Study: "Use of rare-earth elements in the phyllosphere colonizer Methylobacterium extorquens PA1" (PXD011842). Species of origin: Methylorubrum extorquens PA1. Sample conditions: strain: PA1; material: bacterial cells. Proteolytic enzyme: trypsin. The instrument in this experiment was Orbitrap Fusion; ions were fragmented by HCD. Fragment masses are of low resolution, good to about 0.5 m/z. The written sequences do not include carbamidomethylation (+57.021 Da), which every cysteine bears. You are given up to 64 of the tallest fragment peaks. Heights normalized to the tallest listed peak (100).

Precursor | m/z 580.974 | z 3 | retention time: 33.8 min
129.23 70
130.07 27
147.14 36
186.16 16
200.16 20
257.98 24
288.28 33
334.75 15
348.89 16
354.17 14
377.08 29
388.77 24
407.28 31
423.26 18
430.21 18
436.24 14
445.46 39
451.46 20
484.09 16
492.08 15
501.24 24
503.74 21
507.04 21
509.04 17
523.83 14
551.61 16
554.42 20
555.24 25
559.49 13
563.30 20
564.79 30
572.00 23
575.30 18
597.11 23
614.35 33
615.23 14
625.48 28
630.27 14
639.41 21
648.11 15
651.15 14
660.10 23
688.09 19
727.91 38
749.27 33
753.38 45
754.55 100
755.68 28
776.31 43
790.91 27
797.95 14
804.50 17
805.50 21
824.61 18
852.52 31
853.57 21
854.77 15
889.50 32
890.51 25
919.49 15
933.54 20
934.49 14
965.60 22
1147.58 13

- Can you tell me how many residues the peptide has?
  Residues: 17.

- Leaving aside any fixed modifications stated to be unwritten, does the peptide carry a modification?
  No, none.

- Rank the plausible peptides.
  GTRAPAAAGVIHTDFEK
Conf.: firm

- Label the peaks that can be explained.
  y1-H2O (129.23) | y1 (147.14) | b8++ (348.89) | y6++ (388.77) | y3 (423.26) | y7++ (445.46) | b6 (554.42) | prec-H2O+++ (575.30) | b7 (625.48) | y5 (639.41) | b14++ (660.10) | b9 (753.38) | y6 (776.31) | b16++ (797.95) | b10 (852.52) | b10 13C (853.57) | y7 (889.50) | b11 (965.60)